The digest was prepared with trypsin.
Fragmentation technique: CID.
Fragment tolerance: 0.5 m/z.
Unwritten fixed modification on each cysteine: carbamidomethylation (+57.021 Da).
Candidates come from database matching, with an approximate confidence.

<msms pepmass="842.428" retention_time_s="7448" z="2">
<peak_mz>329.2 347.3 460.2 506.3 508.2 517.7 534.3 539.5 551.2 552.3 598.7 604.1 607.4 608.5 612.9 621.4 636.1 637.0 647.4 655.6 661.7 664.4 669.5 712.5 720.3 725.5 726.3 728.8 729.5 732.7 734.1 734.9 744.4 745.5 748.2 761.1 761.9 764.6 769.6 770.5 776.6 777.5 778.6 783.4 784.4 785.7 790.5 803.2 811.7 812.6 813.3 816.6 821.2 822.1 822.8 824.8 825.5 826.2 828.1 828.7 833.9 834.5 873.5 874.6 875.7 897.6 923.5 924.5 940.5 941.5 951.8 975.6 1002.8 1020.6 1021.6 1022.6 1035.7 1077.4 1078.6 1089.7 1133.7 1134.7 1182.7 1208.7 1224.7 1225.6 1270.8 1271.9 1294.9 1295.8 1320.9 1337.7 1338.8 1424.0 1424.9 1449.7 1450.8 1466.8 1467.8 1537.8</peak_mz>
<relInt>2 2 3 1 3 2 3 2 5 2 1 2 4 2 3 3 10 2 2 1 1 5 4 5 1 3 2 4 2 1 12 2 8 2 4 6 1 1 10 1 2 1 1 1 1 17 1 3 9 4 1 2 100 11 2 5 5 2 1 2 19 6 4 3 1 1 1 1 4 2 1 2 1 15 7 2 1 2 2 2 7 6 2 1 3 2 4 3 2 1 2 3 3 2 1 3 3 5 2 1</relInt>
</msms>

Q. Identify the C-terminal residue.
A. It is lysine (K).

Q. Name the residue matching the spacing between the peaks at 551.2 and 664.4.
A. A residue mass of 113.1, that of leucine or isoleucine (L/I), matches the observed gap of 113.2.

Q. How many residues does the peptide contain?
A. 14 amino acid residues.

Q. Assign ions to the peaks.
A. 460.2 is y4 | 607.4 is y5 +F | 744.4 is y6 +H | 873.5 is y7 +E | 1020.6 is y8 +F | 1133.7 is y9 +L | 1270.8 is y10 +H | 636.1 is y10++ | 728.8 is y12++ +GE | 785.7 is y13++ +L | 551.2 is b5 | 664.4 is b6 +L | 940.5 is b8 +FE | 1077.4 is b9 +H | 1224.7 is b10 +F | 1337.7 is b11 +I | 1466.8 is b12 +E | 734.1 is b12++ | 769.6 is b13++ +A | 329.2 is y3-H2O | 534.3 is b5-NH3 | 1449.7 is b12-NH3 | 552.3 is b5 iso1 | 608.5 is y5 iso1 | 745.5 is y6 iso1 | 941.5 is b8 iso1 | 1021.6 is y8 iso1 | 1134.7 is y9 iso1 | 1225.6 is b10 iso1 | 1271.9 is y10 iso1 | 1338.8 is b11 iso1 | 1467.8 is b12 iso1

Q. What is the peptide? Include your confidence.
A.
1. [+43.0058]-ALGEHLFEHFIEAK	fairly confident

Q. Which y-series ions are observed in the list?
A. y4, y5, y6, y7, y8, y9, y10, y12 and y13.